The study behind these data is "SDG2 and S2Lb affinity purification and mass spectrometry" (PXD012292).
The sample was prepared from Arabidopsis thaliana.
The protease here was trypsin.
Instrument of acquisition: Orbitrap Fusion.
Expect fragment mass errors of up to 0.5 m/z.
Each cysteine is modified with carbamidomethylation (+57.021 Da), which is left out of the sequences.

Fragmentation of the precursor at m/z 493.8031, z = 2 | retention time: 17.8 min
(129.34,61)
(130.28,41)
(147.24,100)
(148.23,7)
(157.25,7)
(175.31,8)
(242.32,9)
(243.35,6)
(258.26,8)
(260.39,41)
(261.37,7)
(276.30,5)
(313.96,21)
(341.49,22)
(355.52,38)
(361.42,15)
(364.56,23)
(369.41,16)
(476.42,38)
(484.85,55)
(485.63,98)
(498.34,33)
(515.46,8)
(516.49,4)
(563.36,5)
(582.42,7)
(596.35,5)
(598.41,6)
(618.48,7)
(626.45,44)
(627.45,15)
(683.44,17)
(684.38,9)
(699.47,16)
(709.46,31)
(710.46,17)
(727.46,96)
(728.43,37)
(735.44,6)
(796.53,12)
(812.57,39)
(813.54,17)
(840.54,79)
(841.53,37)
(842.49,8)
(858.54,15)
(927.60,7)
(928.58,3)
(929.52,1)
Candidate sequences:
1) RVIEQTLK (confidence 0.98)
Theoretical neutral mass: 985.5920 Da
Explained intensity: 56%
Source protein: Acetyl-coenzyme A carboxylase carboxyl transferase subunit beta, chloroplastic (accD, P56765)
Protein positions: 434-441
Order not fixed by the main ion series: R1-I3
Fragment assignments:
(129.34,61) unknown
(130.28,41) unknown
(147.24,100) y1
(148.23,7) unknown
(157.25,7) unknown
(175.31,8) unknown
(242.32,9) y2-18
(243.35,6) unknown
(258.26,8) unknown
(260.39,41) y2
(261.37,7) unknown
(276.30,5) unknown
(313.96,21) b5(2+)
(341.49,22) unknown
(355.52,38) unknown
(361.42,15) y3
(364.56,23) b6(2+)
(369.41,16) b3
(476.42,38) unknown
(484.85,55) precursor-18(2+)
(485.63,98) unknown
(498.34,33) b4
(515.46,8) unknown
(516.49,4) unknown
(563.36,5) unknown
(582.42,7) unknown
(596.35,5) unknown
(598.41,6) a5
(618.48,7) y5
(626.45,44) b5
(627.45,15) b5 isotope
(683.44,17) unknown
(684.38,9) unknown
(699.47,16) a6
(709.46,31) b6-18
(710.46,17) unknown
(727.46,96) b6
(728.43,37) b6 isotope
(735.44,6) unknown
(796.53,12) unknown
(812.57,39) unknown
(813.54,17) unknown
(840.54,79) b7
(841.53,37) b7 isotope
(842.49,8) unknown
(858.54,15) unknown
(927.60,7) unknown
(928.58,3) unknown
(929.52,1) unknown